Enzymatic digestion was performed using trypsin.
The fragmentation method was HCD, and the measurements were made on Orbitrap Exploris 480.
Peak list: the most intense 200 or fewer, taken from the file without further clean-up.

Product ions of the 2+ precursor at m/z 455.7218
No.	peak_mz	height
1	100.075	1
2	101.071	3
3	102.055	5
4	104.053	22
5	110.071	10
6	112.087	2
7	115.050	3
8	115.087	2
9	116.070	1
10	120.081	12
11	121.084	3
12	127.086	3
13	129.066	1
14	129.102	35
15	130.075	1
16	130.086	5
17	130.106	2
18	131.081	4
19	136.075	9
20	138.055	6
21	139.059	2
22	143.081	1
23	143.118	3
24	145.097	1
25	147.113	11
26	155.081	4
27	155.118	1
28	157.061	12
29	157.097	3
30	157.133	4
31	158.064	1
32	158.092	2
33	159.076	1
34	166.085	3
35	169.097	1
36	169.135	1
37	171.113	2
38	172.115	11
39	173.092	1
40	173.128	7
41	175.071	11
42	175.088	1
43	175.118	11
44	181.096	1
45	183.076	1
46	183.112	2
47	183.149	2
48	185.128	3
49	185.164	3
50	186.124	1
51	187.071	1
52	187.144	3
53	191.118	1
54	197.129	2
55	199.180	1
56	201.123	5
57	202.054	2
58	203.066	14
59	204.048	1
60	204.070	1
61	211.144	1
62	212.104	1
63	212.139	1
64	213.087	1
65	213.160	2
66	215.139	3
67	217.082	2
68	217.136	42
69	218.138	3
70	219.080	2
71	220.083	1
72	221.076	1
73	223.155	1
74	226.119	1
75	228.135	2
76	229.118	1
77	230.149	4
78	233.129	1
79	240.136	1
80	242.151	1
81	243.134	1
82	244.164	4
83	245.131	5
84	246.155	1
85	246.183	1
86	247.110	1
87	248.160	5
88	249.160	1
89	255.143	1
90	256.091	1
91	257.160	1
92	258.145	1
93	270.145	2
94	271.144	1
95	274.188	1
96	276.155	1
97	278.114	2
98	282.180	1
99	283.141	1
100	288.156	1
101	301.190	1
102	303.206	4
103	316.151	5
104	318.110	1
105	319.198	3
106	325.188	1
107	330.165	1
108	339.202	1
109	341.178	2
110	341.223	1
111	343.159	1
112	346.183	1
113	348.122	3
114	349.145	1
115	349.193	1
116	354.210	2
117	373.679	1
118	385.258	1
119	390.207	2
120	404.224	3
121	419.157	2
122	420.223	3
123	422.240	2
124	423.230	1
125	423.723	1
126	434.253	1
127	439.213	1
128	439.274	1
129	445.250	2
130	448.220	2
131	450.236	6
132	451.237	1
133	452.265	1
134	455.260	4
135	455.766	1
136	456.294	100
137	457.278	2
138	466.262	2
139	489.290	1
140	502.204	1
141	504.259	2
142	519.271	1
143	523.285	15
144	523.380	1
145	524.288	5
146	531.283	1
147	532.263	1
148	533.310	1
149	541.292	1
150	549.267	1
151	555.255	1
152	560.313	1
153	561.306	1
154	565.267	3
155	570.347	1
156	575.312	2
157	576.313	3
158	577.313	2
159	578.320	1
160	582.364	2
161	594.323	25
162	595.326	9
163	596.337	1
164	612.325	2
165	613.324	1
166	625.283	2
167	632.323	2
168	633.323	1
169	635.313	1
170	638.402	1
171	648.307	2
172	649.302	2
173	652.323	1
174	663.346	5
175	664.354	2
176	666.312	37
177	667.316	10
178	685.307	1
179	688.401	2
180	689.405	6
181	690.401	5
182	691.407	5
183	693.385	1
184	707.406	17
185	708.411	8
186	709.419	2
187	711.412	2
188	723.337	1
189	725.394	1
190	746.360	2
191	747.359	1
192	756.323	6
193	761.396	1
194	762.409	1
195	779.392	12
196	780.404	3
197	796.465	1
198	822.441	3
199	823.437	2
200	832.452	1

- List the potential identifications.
  MITDMATK - 99%

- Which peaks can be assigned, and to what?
  y1 = 147.113 | y2 = 248.160 | y3 = 319.198 | y4 = 450.236 | y5 = 565.267 | y5^2+ = 283.141 | y6 = 666.312 | y7 = 779.392 | y7^2+ = 390.207 | b2 = 245.131 | b3 = 346.183 | y1-18 = 129.102 | y1-17 = 130.086 | y2-18 = 230.149 | y3-18 = 301.190 | y6-18 = 648.307 | y7-18 = 761.396 | a2 = 217.136 | internal DMA = 318.110 | internal ITD = 330.165 | internal TDM = 348.122 | internal TDMA = 419.157 | immonium M = 104.053 | y1-18 13C = 130.106 | a2 13C = 218.138 | y2 13C = 249.160 | y4 13C = 451.237 | y6 13C = 667.316
Apparently also in the isolation window: SDLAGYGVK (2+, m/z 455.24): b2 = 203.066 | y2 = 246.183 | b3 = 316.151 | y4 = 466.262 | y5 = 523.285 | y6 = 594.323 | y7 = 707.406